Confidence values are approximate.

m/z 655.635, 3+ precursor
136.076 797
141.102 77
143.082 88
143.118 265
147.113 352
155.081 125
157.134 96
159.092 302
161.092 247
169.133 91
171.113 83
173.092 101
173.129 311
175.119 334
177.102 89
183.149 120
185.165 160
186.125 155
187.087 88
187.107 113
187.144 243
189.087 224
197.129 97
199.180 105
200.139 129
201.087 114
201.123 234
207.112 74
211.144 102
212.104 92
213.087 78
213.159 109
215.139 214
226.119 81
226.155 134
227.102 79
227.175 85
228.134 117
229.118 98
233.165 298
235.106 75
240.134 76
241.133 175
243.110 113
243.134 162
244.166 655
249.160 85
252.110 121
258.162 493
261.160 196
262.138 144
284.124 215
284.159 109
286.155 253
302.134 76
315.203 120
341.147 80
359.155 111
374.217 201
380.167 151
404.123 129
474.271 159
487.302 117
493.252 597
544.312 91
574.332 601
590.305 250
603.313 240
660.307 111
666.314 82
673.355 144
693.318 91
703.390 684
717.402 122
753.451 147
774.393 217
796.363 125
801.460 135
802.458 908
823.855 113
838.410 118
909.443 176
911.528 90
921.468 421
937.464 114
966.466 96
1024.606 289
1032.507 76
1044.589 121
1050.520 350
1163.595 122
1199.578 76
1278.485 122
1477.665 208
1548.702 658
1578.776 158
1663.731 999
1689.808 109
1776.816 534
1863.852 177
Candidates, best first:
  TSIDAYDNFDNISLAQR with a sodium ion in place of a proton (+21.982 Da); the site is not settled | highly likely
Observed mass: 1963.883 Da
Assignments:
* 136.08 = immonium Y
* 161.09 = a2
* 175.12 = y1
* 189.09 = b2
* 284.16 = b3-H2O
* 286.16 = y2-NH3
* 374.22 = y3
* 487.30 = y4
* 574.33 = y5
* 801.46 = y7
* 823.86 = y14-NH3++
* 1199.58 = y10
* 1278.49 = b11
* 1477.67 = y12
* 1548.70 = y13
* 1663.73 = y14
* 1776.82 = y15
* 1863.85 = y16

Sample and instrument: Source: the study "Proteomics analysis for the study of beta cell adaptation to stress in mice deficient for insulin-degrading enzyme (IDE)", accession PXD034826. Sampled organism(s): Mus musculus. Conditions of this sample: strain: NOD; material: pancreatic islets. Enzyme: trypsin. The instrument used was timsTOF. Charge deconvolution was applied to those fragments whose charge was readable.